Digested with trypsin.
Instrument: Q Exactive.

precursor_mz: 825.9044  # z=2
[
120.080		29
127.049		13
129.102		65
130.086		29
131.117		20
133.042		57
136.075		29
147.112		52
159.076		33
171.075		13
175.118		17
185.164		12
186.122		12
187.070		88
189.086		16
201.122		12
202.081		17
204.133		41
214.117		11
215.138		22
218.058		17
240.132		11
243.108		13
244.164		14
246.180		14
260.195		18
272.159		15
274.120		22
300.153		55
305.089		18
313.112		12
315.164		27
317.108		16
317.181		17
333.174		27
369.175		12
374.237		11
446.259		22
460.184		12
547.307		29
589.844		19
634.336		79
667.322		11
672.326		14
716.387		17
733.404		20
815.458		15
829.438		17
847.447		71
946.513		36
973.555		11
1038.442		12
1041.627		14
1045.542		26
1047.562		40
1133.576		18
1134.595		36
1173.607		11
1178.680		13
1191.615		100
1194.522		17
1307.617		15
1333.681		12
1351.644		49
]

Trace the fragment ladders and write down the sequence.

Since the precursor at m/z 825.9044 has charge 2+, its neutral mass is 1649.794 Da.

In the y series, reading runs from the C-terminus and begins at water plus a proton (19.018):
y1 147.112: +128.094 = K
y2 204.133: +57.021 = G
y3 333.174: +129.041 = E
y4 446.259: +113.085 = L/I
y5 547.307: +101.048 = T
y6 634.336: +87.029 = S
y7 733.404: +99.068 = V
y8 847.447: +114.043 = N
y9 946.513: +99.066 = V
y10 1047.562: +101.049 = T
y11 1134.595: +87.033 = S
y12 1191.615: +57.020 = G
y13 1351.644: +160.029 = C(+57.02)
Subtract the last y ion from the whole peptide (MH+): 299.16 = possibly L/I + W

The b ladder begins at 1.007 (a proton) and is read from the N-terminus:
b? 187.070: +186.063 = possibly W, or A + D, or E + G
b? 300.153: +113.083 = L/I
b? 460.184: +160.031 = C(+57.02)

Together the steps give [gap 186.063]LC(+57.02)GSTVNVSTLEGK, with each open stretch written as its mass. Read L as L or I.

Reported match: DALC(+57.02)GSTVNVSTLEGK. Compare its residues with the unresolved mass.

186.063 = DA (calculated 186.064)
Total: 1649.793 Da calculated, 1649.794 Da from the precursor.

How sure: 99%
Assignments: [(147.112, "y1"), (204.133, "y2"), (333.174, "y3"), (446.259, "y4"), (547.307, "y5"), (634.336, "y6"), (733.404, "y7"), (847.447, "y8"), (946.513, "y9"), (1047.562, "y10"), (1134.595, "y11"), (1191.615, "y12"), (1351.644, "y13"), (187.070, "b2"), (300.153, "b3"), (460.184, "b4"), (129.102, "y1-H2O"), (130.086, "y1-NH3"), (186.122, "y2-H2O"), (315.164, "y3-H2O"), (829.438, "y8-H2O"), (1173.607, "y12-H2O"), (667.322, "y13-H2O++"), (159.076, "a2"), (272.159, "a3"), (171.075, "internal ST-H2O"), (189.086, "internal ST"), (201.122, "internal TV"), (214.117, "internal VN"), (215.138, "internal TL"), (218.058, "internal C(+57.02)G"), (274.120, "internal LC(+57.02)"), (305.089, "internal C(+57.02)GS"), (133.042, "immonium C(cam)")]